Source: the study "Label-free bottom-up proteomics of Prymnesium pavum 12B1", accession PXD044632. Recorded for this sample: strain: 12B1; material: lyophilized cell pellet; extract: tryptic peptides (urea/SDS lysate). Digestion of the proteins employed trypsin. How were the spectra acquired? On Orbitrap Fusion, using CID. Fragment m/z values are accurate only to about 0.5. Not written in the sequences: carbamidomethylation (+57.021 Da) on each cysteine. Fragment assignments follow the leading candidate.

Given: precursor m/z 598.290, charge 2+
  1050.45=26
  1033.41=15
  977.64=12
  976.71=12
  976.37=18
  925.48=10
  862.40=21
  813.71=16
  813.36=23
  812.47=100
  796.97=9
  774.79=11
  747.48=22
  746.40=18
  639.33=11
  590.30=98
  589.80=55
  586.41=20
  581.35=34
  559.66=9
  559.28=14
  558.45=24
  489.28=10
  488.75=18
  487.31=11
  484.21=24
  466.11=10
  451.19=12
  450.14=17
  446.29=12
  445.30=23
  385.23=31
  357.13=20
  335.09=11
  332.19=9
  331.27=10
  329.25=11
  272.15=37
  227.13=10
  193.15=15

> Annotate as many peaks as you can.
ion	m/z
a2	193.15
y3	331.27
b3	335.09
y4	445.30
b4	450.14
b5-H2O	489.28
y5	558.45
y7	746.40

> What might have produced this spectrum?
GYNDGMLNAIK (prob. 99%)

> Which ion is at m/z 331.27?
You are looking at y3 at m/z 331.27, which corresponds to the last 3 residues (AIK), charge 1+.

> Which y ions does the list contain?
y3, y4, y5 and y7.